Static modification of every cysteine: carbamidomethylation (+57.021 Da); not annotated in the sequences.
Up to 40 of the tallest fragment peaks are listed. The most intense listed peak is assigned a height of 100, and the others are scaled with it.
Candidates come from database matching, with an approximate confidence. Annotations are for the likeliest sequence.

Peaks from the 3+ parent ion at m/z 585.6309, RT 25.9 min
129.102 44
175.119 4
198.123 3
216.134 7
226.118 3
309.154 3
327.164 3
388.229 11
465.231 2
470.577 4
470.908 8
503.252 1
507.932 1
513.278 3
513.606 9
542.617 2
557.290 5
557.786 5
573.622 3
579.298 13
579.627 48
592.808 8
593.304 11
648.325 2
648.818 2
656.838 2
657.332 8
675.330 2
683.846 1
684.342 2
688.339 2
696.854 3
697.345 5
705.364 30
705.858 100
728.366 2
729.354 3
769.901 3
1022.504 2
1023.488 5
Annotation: 175.119 -> y1, 388.229 -> y3, 503.252 -> y4, 728.366 -> y6, 557.290 -> y10²⁺, 592.808 -> y11²⁺, 657.332 -> y12²⁺, 705.858 -> y13²⁺, 470.908 -> y13³⁺, 769.901 -> y14²⁺, 513.606 -> y14³⁺, 542.617 -> y15³⁺, 648.325 -> y12-H2O²⁺, 648.818 -> y12-NH3²⁺, 696.854 -> y13-H2O²⁺, 697.345 -> y13-NH3²⁺, 327.164 -> b3-H2O, 675.330 -> b13-H2O²⁺, 579.627 -> parent-H2O³⁺, 198.123 -> int(PQ-CO), 216.134 -> int(SK), 226.118 -> int(PQ), 557.786 -> y10²⁺ isotope
Possible peptides:
#1 ESKPQ[Deamidated]AGTARPQDVNR (prob. 85%)
#2 ESKPQAGTARPQ[Deamidated]DVNR (prob. 10%)
PTMs: deamidation on Q5
Formula: C71H119N25O27
Error: +0.1 ppm
Bonds covered: 10 of 15
Protein: Insulin-like growth factor-binding protein 6 (IGFBP6, P24592)
Protein's organism: Homo sapiens
Order not fixed by the main ion series: G7-R10, P11-Q12, V14-N15

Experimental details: Sampled organism(s): Homo sapiens. The proteins were cleaved with trypsin. Fragmented using HCD.